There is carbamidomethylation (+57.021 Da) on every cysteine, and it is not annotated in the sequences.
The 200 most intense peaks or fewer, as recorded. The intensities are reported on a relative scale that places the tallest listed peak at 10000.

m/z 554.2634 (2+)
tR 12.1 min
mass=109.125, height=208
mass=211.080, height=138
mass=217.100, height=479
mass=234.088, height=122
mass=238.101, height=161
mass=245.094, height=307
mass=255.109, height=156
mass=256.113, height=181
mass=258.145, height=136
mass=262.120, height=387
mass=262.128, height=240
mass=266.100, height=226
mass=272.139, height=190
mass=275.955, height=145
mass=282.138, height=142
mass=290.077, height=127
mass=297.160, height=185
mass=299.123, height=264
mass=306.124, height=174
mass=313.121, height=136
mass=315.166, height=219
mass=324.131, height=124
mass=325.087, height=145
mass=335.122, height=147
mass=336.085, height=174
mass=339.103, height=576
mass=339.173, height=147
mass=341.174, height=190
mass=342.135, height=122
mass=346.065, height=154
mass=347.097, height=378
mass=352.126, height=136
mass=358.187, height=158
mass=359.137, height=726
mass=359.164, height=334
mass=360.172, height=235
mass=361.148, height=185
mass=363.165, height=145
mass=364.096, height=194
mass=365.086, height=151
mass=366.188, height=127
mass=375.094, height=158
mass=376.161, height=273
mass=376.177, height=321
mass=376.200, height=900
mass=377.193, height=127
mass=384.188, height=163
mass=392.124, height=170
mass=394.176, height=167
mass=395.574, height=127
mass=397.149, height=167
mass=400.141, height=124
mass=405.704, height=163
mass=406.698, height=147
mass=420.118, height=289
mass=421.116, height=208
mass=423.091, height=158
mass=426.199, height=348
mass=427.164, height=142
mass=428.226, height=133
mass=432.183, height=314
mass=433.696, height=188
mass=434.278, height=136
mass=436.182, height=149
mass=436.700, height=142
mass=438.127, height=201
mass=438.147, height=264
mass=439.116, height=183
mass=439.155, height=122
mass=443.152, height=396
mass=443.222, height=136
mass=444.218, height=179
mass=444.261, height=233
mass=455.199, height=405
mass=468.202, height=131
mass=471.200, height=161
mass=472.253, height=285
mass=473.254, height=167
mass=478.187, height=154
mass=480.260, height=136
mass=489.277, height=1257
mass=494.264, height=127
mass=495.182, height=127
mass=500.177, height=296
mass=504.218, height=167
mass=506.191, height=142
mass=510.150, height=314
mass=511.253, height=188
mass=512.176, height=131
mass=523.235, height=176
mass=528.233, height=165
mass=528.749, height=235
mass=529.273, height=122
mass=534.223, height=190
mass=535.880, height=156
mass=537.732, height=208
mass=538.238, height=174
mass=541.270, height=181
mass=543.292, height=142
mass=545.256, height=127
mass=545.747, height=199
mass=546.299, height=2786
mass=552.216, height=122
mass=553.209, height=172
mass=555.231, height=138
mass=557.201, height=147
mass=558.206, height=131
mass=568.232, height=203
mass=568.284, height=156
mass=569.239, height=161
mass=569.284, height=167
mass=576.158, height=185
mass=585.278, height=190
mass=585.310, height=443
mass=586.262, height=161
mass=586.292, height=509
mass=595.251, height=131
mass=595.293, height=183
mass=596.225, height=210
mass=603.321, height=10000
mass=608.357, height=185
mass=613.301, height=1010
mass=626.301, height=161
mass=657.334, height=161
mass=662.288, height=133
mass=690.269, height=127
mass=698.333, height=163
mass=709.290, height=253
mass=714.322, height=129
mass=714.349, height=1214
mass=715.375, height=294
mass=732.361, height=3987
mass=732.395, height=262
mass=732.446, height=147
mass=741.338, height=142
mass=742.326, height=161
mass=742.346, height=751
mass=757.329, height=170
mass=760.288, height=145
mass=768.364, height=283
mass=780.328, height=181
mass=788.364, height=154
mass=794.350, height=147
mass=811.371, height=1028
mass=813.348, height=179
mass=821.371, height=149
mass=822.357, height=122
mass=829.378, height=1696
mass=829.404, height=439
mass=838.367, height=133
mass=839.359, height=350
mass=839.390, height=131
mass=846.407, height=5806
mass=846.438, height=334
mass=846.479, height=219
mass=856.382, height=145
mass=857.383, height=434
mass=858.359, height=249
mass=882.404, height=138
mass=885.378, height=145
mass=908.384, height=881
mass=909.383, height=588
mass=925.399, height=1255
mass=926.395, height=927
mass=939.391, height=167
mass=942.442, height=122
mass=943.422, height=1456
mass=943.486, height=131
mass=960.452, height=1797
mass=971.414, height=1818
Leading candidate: FNNEGGLSNR, 0.99
Formula: C45H70N16O17; Calculated monoisotopic mass: 1106.5105 Da; Mass error: +1.6 ppm; Matched intensity: 51%; Bond coverage: 7 of 9; Protein: Antihemorrhagic factor cHLP-B-like (fetub, A0A8C9YDK9); Order not fixed by the main ion series: S8-R10
Labelled peaks: 245.094 is b2-NH3, 258.145 is int GLS, 262.120 is b2, 272.139 is y2-NH3, 315.166 is int LSN, 358.187 is y3-H2O, 359.137 is b3-NH3, 359.164 is y3-NH3, 376.161 is b3, 376.200 is y3, 472.253 is y4-NH3, 473.254 is y4-NH3+i, 489.277 is y4, 529.273 is y5-NH3, 545.256 is p-H2O^2, 545.747 is p-NH3^2, 546.299 is y5, 585.310 is y6-H2O, 586.292 is y6-NH3, 603.321 is y6, 714.322 is b7-H2O, 714.349 is y7-H2O, 732.361 is y7, 829.378 is y8-NH3, 846.407 is y8, 942.442 is y9-H2O, 943.422 is y9-NH3, 960.452 is y9

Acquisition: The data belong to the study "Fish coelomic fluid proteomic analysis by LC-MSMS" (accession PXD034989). Enzyme: trypsin. Acquisition was done on timsTOF Pro.